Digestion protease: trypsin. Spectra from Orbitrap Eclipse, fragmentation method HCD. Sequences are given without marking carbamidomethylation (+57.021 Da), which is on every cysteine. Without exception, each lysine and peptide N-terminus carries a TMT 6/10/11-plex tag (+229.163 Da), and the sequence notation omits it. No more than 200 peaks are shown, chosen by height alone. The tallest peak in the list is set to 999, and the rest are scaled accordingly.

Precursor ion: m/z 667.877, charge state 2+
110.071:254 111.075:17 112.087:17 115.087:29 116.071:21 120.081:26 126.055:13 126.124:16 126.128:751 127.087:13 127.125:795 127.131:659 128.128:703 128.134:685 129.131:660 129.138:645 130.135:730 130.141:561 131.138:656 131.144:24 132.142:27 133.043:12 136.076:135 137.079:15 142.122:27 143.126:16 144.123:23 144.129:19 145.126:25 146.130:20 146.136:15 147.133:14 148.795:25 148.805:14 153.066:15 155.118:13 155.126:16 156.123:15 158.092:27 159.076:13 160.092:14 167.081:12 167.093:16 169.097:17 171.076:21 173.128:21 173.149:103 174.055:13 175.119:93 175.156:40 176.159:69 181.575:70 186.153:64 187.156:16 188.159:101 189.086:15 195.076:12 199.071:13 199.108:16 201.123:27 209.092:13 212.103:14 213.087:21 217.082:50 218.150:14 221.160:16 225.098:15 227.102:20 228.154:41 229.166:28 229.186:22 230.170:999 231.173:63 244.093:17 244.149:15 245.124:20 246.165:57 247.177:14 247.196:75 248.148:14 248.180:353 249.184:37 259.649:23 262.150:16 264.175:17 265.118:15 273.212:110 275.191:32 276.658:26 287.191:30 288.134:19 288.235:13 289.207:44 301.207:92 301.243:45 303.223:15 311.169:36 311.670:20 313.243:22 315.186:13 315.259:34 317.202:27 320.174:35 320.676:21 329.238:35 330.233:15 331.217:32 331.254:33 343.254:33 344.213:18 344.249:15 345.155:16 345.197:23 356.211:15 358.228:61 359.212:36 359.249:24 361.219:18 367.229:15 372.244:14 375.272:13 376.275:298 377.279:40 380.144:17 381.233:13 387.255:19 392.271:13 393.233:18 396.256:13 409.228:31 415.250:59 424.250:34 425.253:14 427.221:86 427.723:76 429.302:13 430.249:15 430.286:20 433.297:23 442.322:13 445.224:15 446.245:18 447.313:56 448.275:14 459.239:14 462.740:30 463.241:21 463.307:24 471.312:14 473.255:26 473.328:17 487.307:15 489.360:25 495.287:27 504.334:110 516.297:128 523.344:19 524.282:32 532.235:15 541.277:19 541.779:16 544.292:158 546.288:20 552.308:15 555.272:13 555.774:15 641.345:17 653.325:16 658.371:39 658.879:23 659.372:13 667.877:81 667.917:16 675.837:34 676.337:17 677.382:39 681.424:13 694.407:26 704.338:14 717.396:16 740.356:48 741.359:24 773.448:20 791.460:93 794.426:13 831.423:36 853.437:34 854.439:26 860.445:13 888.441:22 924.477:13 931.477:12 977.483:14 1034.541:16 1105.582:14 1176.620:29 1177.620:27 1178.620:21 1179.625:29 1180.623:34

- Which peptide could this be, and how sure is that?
  AGGEPW[Trp->Kynurenin]GAK
How sure: highly likely

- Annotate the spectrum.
    376.275 y1
  447.313 y2
  504.334 y3
  694.407 y4
  791.460 y5
  1034.541 y8
  301.207 b1
  358.228 b2
  415.250 b3
  544.292 b4
  641.345 b5
  831.423 b6
  888.441 b7
  359.249 y1-NH3
  429.302 y2-H2O
  430.286 y2-NH3
  487.307 y3-NH3
  677.382 y4-NH3
  273.212 a1
  330.233 a2
  387.255 a3
  516.297 a4
  860.445 a7
  667.877 prec^2+
  244.093 int. GGE
  345.155 int. PW[Trp->Kynurenin]G
  230.170 cleaved tag
  126.124 reporter
  126.128 reporter
  127.125 reporter
  127.131 reporter
  128.128 reporter
  128.134 reporter
  129.131 reporter
  129.138 reporter
  130.135 reporter
  130.141 reporter
  131.138 reporter
  131.144 reporter
  132.142 reporter isotope
  231.173 cleaved tag isotope
  377.279 y1 isotope

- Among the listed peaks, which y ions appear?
  y1, y2, y3, y4, y5 and y8.

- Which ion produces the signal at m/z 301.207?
  At m/z 301.207: b1, corresponding to the first residue (A), charge 1+.